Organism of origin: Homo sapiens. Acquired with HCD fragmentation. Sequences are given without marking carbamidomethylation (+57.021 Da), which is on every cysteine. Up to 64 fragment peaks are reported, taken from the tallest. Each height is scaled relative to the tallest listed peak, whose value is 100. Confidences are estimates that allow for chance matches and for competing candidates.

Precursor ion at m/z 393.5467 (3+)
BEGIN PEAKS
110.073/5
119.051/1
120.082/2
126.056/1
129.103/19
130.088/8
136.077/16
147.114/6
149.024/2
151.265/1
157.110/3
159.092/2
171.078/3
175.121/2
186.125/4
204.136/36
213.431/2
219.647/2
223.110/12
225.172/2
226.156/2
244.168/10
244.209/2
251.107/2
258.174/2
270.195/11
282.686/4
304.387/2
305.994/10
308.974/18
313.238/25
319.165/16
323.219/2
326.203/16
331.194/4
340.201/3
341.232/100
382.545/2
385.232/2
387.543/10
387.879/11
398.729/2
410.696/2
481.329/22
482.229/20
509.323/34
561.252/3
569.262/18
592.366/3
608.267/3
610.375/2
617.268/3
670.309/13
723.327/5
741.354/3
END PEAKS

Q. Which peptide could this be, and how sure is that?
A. RLAPATSYDGK
Estimated confidence: 0.99

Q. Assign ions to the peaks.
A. y(1)-H2O at 129.103, y(1)-NH3 at 130.088, imm. Y at 136.077, y(1) at 147.114, y(2)-H2O at 186.125, y(2) at 204.136, b(4)++ at 219.647, internal SY-CO at 223.110, internal SY at 251.107, b(2) at 270.195, a(3) at 313.238, y(3) at 319.165, b(3)-H2O at 323.219, b(7)-H2O++ at 340.201, b(3) at 341.232, precursor-H2O+++ at 387.543, precursor-H2O+++ M+1 at 387.879, y(8)-H2O++ at 410.696, a(5) at 481.329, y(4) at 482.229, b(5) at 509.323, y(5) at 569.262, b(6)-H2O at 592.366, b(6) at 610.375, y(6) at 670.309, y(7) at 741.354

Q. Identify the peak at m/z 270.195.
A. That's b(2) at m/z 270.195, in other words the first 2 residues (RL), charge 1+.

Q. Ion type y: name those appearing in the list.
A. y1, y2, y3, y4, y5, y6 and y7.

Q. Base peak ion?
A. The identity of the m/z 341.232 peak is b(3): the first 3 residues (RLA), charge 1+.

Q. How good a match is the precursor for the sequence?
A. The computed m/z is 393.5437; the error is therefore +7.7 ppm.